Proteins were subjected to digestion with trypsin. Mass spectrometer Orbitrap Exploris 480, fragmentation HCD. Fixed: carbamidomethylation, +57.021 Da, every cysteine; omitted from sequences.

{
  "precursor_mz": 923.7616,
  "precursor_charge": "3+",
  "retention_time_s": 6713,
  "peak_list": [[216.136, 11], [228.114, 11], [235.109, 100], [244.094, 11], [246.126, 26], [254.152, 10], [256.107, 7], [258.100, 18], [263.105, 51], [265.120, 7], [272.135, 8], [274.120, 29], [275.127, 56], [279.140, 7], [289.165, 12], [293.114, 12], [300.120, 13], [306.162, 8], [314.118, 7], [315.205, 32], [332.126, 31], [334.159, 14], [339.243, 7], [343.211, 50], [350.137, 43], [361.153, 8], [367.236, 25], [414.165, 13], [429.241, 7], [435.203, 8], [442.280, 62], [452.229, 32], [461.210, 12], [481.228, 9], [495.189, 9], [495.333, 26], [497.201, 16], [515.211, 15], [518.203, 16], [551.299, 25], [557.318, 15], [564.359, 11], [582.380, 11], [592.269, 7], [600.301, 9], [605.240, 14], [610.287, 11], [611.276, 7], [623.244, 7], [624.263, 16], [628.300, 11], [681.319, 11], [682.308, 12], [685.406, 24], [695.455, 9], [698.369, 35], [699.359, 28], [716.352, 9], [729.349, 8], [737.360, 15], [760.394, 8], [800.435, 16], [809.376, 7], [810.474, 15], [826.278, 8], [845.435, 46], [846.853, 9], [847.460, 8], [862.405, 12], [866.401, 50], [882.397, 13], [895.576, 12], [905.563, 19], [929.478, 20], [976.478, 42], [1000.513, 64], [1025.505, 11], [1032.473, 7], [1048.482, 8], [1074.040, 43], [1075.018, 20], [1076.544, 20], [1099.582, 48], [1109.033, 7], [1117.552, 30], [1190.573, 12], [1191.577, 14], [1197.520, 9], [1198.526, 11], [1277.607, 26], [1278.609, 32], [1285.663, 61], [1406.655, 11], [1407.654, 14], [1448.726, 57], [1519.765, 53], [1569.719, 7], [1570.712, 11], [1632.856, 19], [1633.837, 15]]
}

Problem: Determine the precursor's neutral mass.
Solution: That works out to 2768.263 Da: (m/z − 1.00728) × 3.

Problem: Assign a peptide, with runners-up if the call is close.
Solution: DFSWSPSDNTLAYWVAEDKDVPAR (confidence 0.90)

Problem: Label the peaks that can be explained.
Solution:
* 343.211 = y3
* 442.280 = y4
* 685.406 = y6
* 800.435 = y7
* 929.478 = y8
* 1000.513 = y9
* 1099.582 = y10
* 1285.663 = y11
* 1448.726 = y12
* 1519.765 = y13
* 1632.856 = y14
* 1025.505 = y18(2+)
* 1074.040 = y19(2+)
* 1117.552 = y20(2+)
* 263.105 = b2
* 350.137 = b3
* 623.244 = b5
* 716.352 = y12-17(2+)
* 1109.033 = y20-17(2+)
* 332.126 = b3-18
* 518.203 = b4-18
* 605.240 = b5-18
* 235.109 = a2
* 246.126 = internal-SW-28
* 274.120 = internal-SW
* 300.120 = internal-PSD
* 361.153 = internal-SWS
* 414.165 = internal-PSDN
* 515.211 = internal-PSDNT
* 628.300 = internal-PSDNTL
Probably mixed in: HHWYLEPSM[Oxidation]YESDVMFFVYNR/3 at m/z 922.75, with b2 275.127, y2 289.165, y3 452.229, b3 461.210, y4 551.299, y5 698.369, b5 737.360, y6 845.435, b6 866.401, y7 976.478, y9 1190.573, b9 1197.520, y10 1277.607, y11 1406.655, y12 1569.719